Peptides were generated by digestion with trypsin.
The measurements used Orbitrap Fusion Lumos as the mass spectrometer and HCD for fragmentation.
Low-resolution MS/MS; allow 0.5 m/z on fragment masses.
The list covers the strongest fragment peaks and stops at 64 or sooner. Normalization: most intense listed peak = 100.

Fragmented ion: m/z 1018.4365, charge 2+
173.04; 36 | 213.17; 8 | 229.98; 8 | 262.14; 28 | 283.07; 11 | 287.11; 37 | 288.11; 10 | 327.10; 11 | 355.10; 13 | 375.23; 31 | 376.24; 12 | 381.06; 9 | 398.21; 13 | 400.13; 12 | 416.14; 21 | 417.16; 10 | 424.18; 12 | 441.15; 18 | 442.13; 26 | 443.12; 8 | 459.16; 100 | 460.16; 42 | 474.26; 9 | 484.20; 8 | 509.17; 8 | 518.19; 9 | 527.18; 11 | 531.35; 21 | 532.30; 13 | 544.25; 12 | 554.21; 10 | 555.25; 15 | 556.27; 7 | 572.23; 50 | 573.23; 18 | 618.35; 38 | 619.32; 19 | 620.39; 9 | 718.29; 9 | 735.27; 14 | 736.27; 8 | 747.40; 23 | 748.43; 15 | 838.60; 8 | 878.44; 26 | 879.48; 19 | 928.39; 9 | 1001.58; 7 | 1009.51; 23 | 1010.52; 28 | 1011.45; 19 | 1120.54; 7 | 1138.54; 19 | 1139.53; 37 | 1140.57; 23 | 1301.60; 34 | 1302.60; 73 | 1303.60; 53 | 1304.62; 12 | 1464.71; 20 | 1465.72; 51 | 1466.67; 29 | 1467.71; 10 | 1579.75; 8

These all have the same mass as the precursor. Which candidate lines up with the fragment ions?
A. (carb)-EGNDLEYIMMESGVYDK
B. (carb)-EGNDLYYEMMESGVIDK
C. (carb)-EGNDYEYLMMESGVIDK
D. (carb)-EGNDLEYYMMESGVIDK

(carb)-EGNDLYYEMMESGVIDK, listed as B. The b and y ions that match come to 7 for A, 16 for B, 11 for C and 13 for D.

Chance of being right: 85%
Marked peaks:
- b4, 459.16
- b5, 572.23
- b4 iso1, 460.16
- y6, 618.35
- b1, 173.04
- y11, 1301.60
- y3, 375.23
- y2, 262.14
- b4-NH3, 442.13
- y8, 878.44
- y7, 747.40
- y9, 1009.51
- y5, 531.35
- y12, 1464.71
- y10, 1138.54
- y6 iso1, 619.32
- y8 iso1, 879.48
- b5 iso1, 573.23
- b4-H2O, 441.15
- b5-NH3, 555.25
- b6, 735.27
- a5, 544.25
- b3-NH3, 327.10
- b5-H2O, 554.21
- y4, 474.26
- b6-NH3, 718.29
- b4-NH3 iso1, 443.12
- b2-NH3, 213.17
- b6 iso1, 736.27
- b2, 229.98
- y10-H2O, 1120.54